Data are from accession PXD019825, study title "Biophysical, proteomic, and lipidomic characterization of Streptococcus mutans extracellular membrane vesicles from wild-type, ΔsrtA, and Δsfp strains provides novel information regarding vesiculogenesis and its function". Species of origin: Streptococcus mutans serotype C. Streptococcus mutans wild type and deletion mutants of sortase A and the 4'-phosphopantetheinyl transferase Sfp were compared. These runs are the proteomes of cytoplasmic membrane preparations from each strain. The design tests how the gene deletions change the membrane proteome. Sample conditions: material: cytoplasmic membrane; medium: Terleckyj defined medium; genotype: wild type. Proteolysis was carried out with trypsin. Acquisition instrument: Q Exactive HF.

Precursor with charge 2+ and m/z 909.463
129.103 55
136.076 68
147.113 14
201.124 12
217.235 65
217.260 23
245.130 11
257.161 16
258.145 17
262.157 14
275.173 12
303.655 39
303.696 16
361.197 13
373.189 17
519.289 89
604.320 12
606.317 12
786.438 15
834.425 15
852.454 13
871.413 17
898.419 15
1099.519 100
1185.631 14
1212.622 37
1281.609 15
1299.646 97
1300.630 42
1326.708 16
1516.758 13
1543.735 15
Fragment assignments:
129.10: y1-H2O
147.11: y1
201.12: int LS
257.16: y2-H2O
258.15: y2-NH3
275.17: y2
519.29: y4
606.32: y5
834.43: y7
871.41: b7
1099.52: b9
1212.62: b10
1281.61: b11-H2O
1299.65: b11
1543.74: b13
Suggested sequence: DRLVEEELDLSPFQK
Assignment confidence: 0.90
Modifications: none | Molecular formula: C80H128N20O28 | Matched intensity: 56% | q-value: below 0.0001 | Protein: Ferrous iron transport protein B (feoB, A0AAX1K0S7) | Location: 207-221 | Stretches of unproven order: D1-E7, P12-F13